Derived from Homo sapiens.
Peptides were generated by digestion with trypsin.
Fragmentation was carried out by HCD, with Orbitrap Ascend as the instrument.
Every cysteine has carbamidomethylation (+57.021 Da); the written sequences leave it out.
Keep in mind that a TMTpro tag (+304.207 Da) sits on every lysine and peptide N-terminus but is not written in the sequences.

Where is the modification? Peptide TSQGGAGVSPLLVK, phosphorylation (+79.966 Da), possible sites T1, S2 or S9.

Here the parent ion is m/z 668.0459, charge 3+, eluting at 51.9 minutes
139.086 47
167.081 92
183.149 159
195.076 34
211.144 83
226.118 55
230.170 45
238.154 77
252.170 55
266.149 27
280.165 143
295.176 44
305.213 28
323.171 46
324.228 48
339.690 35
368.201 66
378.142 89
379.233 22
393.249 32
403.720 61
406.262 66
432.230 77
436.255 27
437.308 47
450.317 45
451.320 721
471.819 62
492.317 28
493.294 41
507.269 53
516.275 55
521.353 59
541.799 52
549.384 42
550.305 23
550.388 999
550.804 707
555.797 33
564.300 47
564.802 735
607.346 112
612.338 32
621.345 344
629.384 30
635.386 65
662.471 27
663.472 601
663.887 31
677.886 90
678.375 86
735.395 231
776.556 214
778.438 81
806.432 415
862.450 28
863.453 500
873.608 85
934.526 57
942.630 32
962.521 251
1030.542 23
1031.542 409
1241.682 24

The site is S9: TSQGGAGVS[+79.9663]PLLVK. Evidence: b6 at 806.432, b7 at 863.453 and b8 at 962.521. Fits S9. Does not fit S2. The modification must be on S9, not on T1, to fit b6 at 806.432, b7 at 863.453 and b8 at 962.521.

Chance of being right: 0.99
Peak labels: {"int(PL-CO)": 183.149, "int(PL)": 211.144, "cleaved tag": 305.213, "int(PLL)": 324.228, "int(S[+79.9663]PL)": 378.142, "b1": 406.262, "y5 2+": 437.308, "y1": 451.320, "y6-H3PO4 2+": 471.819, "b2": 493.294, "y7-H3PO4 2+": 521.353, "y2": 550.388, "parent-H3PO4 3+": 635.386, "y3": 663.472, "b4": 678.375, "b5": 735.395, "y4": 776.556, "a6": 778.438, "b6": 806.432, "b7": 863.453, "y5": 873.608, "a8": 934.526, "y6-H3PO4": 942.630, "b8": 962.521, "b9-H3PO4": 1031.542, "b11-H3PO4": 1241.682}